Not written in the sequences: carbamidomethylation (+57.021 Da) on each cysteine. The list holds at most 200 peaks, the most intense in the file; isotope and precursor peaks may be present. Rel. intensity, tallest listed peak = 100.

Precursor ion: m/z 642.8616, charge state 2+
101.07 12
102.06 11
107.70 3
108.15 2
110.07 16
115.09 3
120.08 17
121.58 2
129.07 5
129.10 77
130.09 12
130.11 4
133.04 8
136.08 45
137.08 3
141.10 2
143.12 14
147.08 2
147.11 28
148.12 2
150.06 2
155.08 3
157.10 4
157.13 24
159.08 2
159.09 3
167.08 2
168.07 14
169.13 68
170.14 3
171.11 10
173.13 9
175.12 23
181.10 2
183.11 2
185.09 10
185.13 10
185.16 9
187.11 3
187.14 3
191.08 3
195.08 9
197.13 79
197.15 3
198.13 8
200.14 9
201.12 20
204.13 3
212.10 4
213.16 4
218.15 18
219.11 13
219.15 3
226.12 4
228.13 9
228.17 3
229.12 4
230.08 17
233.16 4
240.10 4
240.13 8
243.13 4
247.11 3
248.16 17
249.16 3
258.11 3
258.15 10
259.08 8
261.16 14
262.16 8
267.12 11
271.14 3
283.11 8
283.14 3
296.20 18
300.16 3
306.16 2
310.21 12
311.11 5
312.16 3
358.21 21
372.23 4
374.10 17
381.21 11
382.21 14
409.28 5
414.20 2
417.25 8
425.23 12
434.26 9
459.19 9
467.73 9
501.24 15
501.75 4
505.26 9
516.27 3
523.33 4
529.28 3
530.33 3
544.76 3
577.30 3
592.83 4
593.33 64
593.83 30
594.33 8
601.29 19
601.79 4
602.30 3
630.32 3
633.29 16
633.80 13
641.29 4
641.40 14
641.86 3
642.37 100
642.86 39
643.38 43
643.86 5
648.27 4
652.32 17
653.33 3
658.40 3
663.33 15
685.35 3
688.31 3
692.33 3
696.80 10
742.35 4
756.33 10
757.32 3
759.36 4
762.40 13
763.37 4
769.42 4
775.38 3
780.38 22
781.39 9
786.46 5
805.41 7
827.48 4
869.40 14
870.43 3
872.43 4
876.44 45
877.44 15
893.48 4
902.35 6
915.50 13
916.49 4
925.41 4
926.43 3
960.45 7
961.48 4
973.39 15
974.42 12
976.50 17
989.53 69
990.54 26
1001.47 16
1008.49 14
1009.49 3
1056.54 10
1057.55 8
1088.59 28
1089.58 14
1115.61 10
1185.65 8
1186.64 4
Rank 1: VPVINVNDSVTK - confident, 99%
PTMs: none
Calculated monoisotopic mass: 1283.7085 Da
Intensity explained: 38%
Source protein: Adenosylhomocysteinase (A0A7M6UV94)
Position in protein: 176-187
Protein's organism: Nasonia vitripennis
Precursor neutral mass: 1283.709 Da
What each peak is:
147.11 → y1
248.16 → y2
434.26 → y4
663.33 → y6
762.40 → y7
876.44 → y8
989.53 → y9
1088.59 → y10
1185.65 → y11
593.33 → y11^2+
197.13 → b2
296.20 → b3
409.28 → b4
523.33 → b5
129.10 → y1-H2O
130.09 → y1-NH3
169.13 → a2
642.86 → precursor^2+
310.21 → internal-PVI
130.11 → y1-H2O isotope
148.12 → y1 isotope
170.14 → a2 isotope
198.13 → b2 isotope
249.16 → y2 isotope
593.83 → y11^2+ isotope
594.33 → y11^2+ 2nd isotope
877.44 → y8 isotope
990.54 → y9 isotope
1089.58 → y10 isotope
Probable co-eluting peptide: VASLEQQLAQAK (2+), giving b2 171.11, y2 218.15, b3 258.15, y4 417.25, y10 1115.61, y11 1186.64

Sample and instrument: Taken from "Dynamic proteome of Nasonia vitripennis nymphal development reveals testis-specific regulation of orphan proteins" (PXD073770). The biological source of the sample is Nasonia vitripennis. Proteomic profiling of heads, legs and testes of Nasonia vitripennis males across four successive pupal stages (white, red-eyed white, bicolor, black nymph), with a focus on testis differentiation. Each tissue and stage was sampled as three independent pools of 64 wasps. Digestion: trypsin. What were the spectra measured on? Q Exactive HF.